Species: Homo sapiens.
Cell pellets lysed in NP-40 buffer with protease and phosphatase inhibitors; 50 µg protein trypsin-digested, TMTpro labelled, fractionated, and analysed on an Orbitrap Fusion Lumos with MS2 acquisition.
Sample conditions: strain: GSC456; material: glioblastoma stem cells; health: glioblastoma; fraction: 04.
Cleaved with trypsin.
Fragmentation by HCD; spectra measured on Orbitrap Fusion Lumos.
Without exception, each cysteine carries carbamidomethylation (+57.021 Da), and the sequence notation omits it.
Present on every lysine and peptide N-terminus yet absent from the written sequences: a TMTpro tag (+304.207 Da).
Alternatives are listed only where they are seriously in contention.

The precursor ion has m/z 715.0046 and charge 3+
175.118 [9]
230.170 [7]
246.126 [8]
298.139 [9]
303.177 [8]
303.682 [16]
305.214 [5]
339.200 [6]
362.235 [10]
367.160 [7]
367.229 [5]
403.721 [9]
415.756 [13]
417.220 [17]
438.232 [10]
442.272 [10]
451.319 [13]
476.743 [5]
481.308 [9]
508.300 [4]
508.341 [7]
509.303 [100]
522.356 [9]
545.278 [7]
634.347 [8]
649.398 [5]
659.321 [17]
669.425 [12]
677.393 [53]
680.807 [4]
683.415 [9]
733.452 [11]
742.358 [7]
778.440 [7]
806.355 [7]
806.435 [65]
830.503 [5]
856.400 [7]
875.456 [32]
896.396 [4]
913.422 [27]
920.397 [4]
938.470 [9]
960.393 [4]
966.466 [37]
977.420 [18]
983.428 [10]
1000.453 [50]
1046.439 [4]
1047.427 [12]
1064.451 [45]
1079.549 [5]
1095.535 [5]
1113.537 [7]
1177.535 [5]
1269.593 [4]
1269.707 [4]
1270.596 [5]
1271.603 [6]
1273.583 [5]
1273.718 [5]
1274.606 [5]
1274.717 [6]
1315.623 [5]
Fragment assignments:
y1 175.118
y2 303.177
y3 417.220
y4 545.278
y5 659.321
y6 806.355
y7 920.397
y8 977.420
y9 1064.451
y10 1177.535
b1 362.235
b2 509.303
b4 677.393
b5 806.435
b6 966.466
b7 1079.549
y6-CH4SO 742.358
y7-CH4SO 856.400
y8-CH4SO 913.422
y8-NH3 960.393
y9-CH4SO 1000.453
y9-H2O 1046.439
y9-NH3 1047.427
y10-CH4SO 1113.537
a2 481.308
a4 649.398
a5 778.440
a6 938.470
int PAE 298.139
whole tag 305.214
Rank 1: GFPAECISGNM(+15.99)NQNQR
Conf.: 0.99
Modified residues: oxidation on M11
Chemical formula: C81[13C]7H140N26[15N]2O30S2
Calculated monoisotopic mass: 2141.9907 Da
Precursor mass error: +0.6 ppm
Explained intensity: 67%
Source protein: Probable ATP-dependent RNA helicase DDX20 (DDX20, Q9UHI6)
Order not fixed by the main ion series: P3-A4